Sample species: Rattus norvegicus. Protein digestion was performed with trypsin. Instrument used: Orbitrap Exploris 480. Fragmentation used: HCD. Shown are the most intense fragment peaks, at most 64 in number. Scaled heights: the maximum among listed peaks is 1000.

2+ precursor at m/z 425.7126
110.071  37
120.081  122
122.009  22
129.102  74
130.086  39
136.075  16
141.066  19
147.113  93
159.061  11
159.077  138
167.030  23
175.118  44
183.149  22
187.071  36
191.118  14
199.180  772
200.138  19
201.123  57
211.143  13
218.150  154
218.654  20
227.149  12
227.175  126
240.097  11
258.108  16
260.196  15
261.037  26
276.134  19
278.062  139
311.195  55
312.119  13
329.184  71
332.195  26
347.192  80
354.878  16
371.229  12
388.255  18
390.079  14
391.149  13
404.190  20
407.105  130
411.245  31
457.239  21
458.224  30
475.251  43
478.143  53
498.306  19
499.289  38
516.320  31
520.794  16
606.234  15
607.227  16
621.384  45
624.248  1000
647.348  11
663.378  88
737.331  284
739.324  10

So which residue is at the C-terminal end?
Lysine, i.e. K.

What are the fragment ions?
129.10 y1-H2O, 130.09 y1-NH3, 147.11 y1, 199.18 a2, 200.14 y2-H2O, 201.12 y2-NH3, 218.15 y2, 227.18 b2, 240.10 QE-H2O internal, 258.11 QE internal, 278.06 C[Methylthio]Q internal, 329.18 y3-H2O, 347.19 y3, 391.15 IC[Methylthio]Q internal, 407.11 C[Methylthio]QE internal, 457.24 y4-H2O, 458.22 y4-NH3, 475.25 y4, 478.14 C[Methylthio]QEA internal, 606.23 y5-H2O, 607.23 y5-NH3, 624.25 y5, 737.33 y6

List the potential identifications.
1. LIC[Methylthio]QEAK | 99%

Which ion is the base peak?
The ion y5 accounts for m/z 624.248: the last 5 residues (CQEAK), charge 1+.

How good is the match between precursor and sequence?
Error in ppm: +2.1 (calculated m/z 425.7117).

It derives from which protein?
Steroid 17-alpha-hydroxylase/17,20 lyase (Cyp17a1, P11715), residues 144 to 150.

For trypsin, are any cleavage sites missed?
Zero missed sites.